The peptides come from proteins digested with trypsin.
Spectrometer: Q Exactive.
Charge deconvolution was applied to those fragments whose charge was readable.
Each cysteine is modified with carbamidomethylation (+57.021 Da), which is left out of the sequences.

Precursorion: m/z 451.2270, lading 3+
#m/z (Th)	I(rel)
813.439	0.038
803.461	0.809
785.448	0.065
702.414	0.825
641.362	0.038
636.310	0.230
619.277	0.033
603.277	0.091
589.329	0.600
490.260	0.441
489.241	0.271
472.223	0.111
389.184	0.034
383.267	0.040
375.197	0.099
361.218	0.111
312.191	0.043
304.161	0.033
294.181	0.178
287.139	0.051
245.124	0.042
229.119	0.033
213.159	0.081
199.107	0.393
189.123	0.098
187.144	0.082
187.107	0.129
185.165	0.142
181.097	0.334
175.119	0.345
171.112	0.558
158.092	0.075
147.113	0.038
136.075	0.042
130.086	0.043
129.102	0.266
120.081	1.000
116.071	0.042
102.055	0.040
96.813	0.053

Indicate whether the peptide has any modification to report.
No, none.

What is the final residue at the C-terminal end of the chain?
R, that is, arginine.

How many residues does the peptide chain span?
Peptide length = 11 residues.

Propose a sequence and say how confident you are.
DVKEMIFNAER
Posterior probability: 0.99
Other contenders: none in contention

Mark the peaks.
  102.055 immonium E
  120.081 immonium F
  158.092 y1-NH3
  175.119 y1
  187.107 a2
  245.124 y4^2
  304.161 y2
  375.197 y3
  389.184 int. KEM
  489.241 y4
  603.277 b5
  619.277 y5-NH3
  636.310 y5

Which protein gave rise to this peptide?
Amyloid beta precursor like protein 2 (APLP2, Q06481), residues 660 to 670.

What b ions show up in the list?
b5.

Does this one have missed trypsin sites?
The enzyme failed to cut after K3, giving a count of 1.